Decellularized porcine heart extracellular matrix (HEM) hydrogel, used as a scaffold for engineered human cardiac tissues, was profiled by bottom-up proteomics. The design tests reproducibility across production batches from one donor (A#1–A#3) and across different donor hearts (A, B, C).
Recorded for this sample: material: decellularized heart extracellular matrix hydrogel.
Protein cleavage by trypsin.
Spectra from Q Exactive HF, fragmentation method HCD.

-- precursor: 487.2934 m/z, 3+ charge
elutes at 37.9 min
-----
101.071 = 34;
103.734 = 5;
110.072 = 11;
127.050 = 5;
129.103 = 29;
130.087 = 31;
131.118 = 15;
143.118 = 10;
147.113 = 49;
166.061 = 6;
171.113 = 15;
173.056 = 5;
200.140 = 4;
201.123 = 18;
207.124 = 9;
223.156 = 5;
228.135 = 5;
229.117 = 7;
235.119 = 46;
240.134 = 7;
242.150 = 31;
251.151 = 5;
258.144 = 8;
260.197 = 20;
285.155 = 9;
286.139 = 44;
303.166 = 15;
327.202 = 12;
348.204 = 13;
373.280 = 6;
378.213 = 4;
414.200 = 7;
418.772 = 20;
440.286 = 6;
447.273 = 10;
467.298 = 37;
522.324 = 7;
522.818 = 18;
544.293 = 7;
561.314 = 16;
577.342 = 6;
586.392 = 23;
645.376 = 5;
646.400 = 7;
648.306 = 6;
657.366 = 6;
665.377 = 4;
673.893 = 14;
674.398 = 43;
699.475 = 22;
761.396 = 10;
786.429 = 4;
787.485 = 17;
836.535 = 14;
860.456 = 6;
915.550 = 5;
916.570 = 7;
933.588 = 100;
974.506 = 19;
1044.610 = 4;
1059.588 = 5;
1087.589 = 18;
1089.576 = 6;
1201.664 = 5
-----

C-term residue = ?
Lysine, i.e. K.

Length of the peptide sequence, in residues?
13 amino acid residues.

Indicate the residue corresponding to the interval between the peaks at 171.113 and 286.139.
A gap of 115.026 fits aspartate (D), residue mass 115.027.

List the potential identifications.
IGDLQPHIVNLLK
Conf.: confident, 99%
Other contenders: none found

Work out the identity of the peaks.
imm Q = 101.071; imm H = 110.072; y1-H2O = 129.103; y1-NH3 = 130.087; a2 = 143.118; y1 = 147.113; b2 = 171.113; int(GD) = 173.056; int(NL-CO) = 200.140; int(DL-CO) = 201.123; int(PH-CO) = 207.124; int(HI-CO) = 223.156; int(NL) = 228.135; int(DL) = 229.117; int(PH) = 235.119; int(LQ) = 242.150; int(HI) = 251.151; a3 = 258.144; y2 = 260.197; b3 = 286.139; int(IVN) = 327.202; int(PHI) = 348.204; y3 = 373.280; int(GDLQ) = 414.200; y7^2+ = 418.772; int(IVNL) = 440.286; int(PHIV) = 447.273; y8^2+ = 467.298; y9-NH3^2+ = 522.818; b10^2+ = 544.293; int(PHIVN) = 561.314; y5 = 586.392; y12-NH3^2+ = 665.377; y12^2+ = 673.893; int(PHIVNL) = 674.398; y6 = 699.475; b7 = 761.396; y7 = 836.535; y8-NH3 = 916.570; y8 = 933.588; y9-NH3 = 1044.610; a10 = 1059.588; b10 = 1087.589